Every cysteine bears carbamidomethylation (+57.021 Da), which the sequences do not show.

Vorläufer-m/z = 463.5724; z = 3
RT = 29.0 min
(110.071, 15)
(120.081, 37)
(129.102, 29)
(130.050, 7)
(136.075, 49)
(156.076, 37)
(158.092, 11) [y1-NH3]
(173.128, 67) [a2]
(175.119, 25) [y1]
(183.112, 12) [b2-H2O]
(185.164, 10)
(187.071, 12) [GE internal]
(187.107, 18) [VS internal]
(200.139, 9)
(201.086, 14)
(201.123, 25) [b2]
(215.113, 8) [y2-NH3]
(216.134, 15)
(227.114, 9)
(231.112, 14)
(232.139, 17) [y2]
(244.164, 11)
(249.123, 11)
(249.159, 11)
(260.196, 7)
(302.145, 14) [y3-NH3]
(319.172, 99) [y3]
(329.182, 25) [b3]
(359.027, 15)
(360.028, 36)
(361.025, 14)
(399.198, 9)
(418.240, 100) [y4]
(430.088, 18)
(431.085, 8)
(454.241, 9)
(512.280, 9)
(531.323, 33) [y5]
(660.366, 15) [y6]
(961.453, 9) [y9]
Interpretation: SIQVDGEELVSGR (prob. 0.99)
Mods: none; Molecular formula: C57H97N17O23; Monoisotopic mass: 1387.6943 Da; Mass error: +0.8 ppm; Backbone bonds with an ion: 9 of 12; Protein match: Basement membrane-specific heparan sulfate proteoglycan core protein (HSPG2, P98160); Residues: 4306-4318; Protein's organism: Homo sapiens

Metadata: The sample under study is from Homo sapiens. Experimental condition: material: urine; clinical group: healthy; extract: protein fraction (ultrafiltration retentate, digested); fraction: fraction 3-5; method: LC-MS/MS, Q Exactive. Fragmentation used: HCD.